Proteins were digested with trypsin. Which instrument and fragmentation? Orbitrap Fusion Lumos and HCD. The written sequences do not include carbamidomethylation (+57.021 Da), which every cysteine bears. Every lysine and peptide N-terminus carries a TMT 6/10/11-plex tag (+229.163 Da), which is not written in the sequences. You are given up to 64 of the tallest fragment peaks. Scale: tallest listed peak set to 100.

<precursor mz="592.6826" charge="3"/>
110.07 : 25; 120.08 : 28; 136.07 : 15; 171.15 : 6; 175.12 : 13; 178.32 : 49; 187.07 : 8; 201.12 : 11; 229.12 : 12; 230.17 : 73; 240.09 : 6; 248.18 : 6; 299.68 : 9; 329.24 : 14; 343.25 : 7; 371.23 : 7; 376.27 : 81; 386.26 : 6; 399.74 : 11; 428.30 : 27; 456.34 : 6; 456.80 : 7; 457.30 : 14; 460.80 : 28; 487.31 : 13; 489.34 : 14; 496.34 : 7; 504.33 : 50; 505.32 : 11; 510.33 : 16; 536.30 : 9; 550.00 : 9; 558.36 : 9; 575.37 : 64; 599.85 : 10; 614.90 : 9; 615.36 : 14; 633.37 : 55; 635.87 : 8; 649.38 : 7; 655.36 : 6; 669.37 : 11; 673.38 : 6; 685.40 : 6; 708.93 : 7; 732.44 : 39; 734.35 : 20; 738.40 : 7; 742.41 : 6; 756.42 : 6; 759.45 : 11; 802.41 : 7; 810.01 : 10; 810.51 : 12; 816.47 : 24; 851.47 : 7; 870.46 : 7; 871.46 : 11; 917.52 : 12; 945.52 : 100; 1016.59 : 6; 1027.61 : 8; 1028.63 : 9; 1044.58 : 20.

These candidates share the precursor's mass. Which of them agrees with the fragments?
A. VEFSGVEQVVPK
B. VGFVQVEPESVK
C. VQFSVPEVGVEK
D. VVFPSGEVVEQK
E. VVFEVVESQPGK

Answer: D
Matched b and y ions per candidate: 2 for A, 5 for B, 4 for C, 11 for D and 4 for E.

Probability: 99%
Peak labels: 120.08 is imm F; 187.07 is int GE; 201.12 is int EV-28; 229.12 is int EV; 230.17 is intact tag; 329.24 is b1; 376.27 is y1; 428.30 is b2; 487.31 is y2-17; 504.33 is y2; 575.37 is b3; 615.36 is y3-18; 633.37 is y3; 732.44 is y4; 759.45 is b5; 816.47 is b6; 917.52 is a7; 945.52 is b7; 1016.59 is a8; 1044.58 is b8